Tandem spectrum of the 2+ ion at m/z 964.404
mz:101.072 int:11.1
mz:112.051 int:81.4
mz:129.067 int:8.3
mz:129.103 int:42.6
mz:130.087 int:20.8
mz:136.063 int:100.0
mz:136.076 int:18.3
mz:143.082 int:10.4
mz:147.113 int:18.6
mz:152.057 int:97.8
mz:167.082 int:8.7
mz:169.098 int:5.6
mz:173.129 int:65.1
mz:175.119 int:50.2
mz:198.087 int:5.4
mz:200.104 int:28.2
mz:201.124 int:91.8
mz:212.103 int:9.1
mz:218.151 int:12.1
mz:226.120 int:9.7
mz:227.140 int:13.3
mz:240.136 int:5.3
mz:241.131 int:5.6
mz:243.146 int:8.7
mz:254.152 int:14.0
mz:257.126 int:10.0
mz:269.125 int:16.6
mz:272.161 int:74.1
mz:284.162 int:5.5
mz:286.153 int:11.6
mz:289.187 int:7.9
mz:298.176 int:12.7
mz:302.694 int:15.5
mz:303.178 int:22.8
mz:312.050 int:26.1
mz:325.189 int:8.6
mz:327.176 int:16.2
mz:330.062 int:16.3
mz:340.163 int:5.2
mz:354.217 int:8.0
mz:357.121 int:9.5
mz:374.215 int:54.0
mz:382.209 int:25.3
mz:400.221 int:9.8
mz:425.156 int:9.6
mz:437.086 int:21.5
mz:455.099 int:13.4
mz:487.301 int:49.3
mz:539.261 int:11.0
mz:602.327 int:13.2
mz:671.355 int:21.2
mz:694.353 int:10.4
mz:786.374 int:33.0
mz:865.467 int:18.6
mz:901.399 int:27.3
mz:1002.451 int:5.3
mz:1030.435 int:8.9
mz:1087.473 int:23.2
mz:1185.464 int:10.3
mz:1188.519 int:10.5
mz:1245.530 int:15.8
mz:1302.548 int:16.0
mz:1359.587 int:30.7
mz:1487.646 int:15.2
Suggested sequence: SLAAGAGGGTGEDDS[+79.9663]DIAQR
Est. probability: 0.99
Modifications: phosphorylation on S15 | Molecular formula: C72H119N24O36P | Theoretical neutral mass: 1926.7956 Da | Explained intensity: 51% | Bonds covered: 8 of 19 | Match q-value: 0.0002 | Source protein: Autophagy-related protein 13 (NCU04840, Q7S6J5) | Measured neutral mass: 1926.793 Da
Identified fragments:
mz:101.072 int:11.1 (Imm-Q)
mz:112.051 int:81.4 (?)
mz:129.067 int:8.3 (int. AG)
mz:129.103 int:42.6 (?)
mz:130.087 int:20.8 (?)
mz:136.063 int:100.0 (?)
mz:136.076 int:18.3 (?)
mz:143.082 int:10.4 (int. AA)
mz:147.113 int:18.6 (?)
mz:152.057 int:97.8 (?)
mz:167.082 int:8.7 (?)
mz:169.098 int:5.6 (?)
mz:173.129 int:65.1 (a2)
mz:175.119 int:50.2 (y1)
mz:198.087 int:5.4 (?)
mz:200.104 int:28.2 (int. AQ)
mz:201.124 int:91.8 (b2)
mz:212.103 int:9.1 (?)
mz:218.151 int:12.1 (?)
mz:226.120 int:9.7 (?)
mz:227.140 int:13.3 (?)
mz:240.136 int:5.3 (?)
mz:241.131 int:5.6 (?)
mz:243.146 int:8.7 (?)
mz:254.152 int:14.0 (b3-H2O)
mz:257.126 int:10.0 (int. AGAG)
mz:269.125 int:16.6 (?)
mz:272.161 int:74.1 (b3)
mz:284.162 int:5.5 (?)
mz:286.153 int:11.6 (y2-NH3)
mz:289.187 int:7.9 (?)
mz:298.176 int:12.7 (?)
mz:302.694 int:15.5 (?)
mz:303.178 int:22.8 (y2)
mz:312.050 int:26.1 (?)
mz:325.189 int:8.6 (b4-H2O)
mz:327.176 int:16.2 (?)
mz:330.062 int:16.3 (?)
mz:340.163 int:5.2 (?)
mz:354.217 int:8.0 (?)
mz:357.121 int:9.5 (?)
mz:374.215 int:54.0 (y3)
mz:382.209 int:25.3 (b5-H2O)
mz:400.221 int:9.8 (b5)
mz:425.156 int:9.6 (?)
mz:437.086 int:21.5 (?)
mz:455.099 int:13.4 (?)
mz:487.301 int:49.3 (y4)
mz:539.261 int:11.0 (?)
mz:602.327 int:13.2 (y5)
mz:671.355 int:21.2 (y6-H3PO4)
mz:694.353 int:10.4 (?)
mz:786.374 int:33.0 (y7-H3PO4)
mz:865.467 int:18.6 (?)
mz:901.399 int:27.3 (y8-H3PO4)
mz:1002.451 int:5.3 (?)
mz:1030.435 int:8.9 (?)
mz:1087.473 int:23.2 (y10-H3PO4)
mz:1185.464 int:10.3 (?)
mz:1188.519 int:10.5 (y11-H3PO4)
mz:1245.530 int:15.8 (y12-H3PO4)
mz:1302.548 int:16.0 (y13-H3PO4)
mz:1359.587 int:30.7 (y14-H3PO4)
mz:1487.646 int:15.2 (y16-H3PO4)

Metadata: Sample source (organism): Neurospora crassa. The sample: strain: FGSC 2489; genotype: wild type; medium: Vogel's salts, pre-grown on 2% sucrose; treatment: D-xylose; dose: 2 mM; time: 2 minute; extract: IMAC phosphopeptide enrichment. For digestion, trypsin was used. MS used: Q Exactive.